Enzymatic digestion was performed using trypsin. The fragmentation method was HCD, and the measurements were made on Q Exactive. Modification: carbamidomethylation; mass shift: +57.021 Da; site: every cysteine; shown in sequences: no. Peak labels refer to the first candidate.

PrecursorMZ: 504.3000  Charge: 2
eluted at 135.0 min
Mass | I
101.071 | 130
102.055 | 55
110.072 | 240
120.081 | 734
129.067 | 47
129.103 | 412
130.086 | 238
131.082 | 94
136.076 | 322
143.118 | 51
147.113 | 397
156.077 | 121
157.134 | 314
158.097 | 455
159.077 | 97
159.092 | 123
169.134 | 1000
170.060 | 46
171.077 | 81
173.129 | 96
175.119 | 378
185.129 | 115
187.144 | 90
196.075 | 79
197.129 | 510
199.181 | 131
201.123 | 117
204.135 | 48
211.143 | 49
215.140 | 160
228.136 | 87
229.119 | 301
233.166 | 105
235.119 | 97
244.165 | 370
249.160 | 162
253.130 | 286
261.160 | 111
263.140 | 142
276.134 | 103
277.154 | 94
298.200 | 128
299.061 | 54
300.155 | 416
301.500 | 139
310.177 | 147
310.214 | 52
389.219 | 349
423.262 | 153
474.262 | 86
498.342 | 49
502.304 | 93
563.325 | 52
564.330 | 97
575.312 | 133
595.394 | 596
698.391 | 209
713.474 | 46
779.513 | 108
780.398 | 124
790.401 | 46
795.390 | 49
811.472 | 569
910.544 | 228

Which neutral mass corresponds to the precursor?
1006.585 Da, found by subtracting 1.00728 from the m/z and multiplying the difference by 2.

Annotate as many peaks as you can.
Q immonium 101.071
F immonium 120.081
y1-18 129.103
y1-17 130.086
Y immonium 136.076
y1 147.113
a2 169.134
b2 197.129
y2 310.177
b3 310.214
int LFQ 389.219
y3 423.262
int LFQL 502.304
y5 698.391
y6 811.472
y7 910.544

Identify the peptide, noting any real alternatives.
* PVLFQLYK (0.99)

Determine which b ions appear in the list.
b2 and b3.

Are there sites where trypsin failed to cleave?
No missed sites.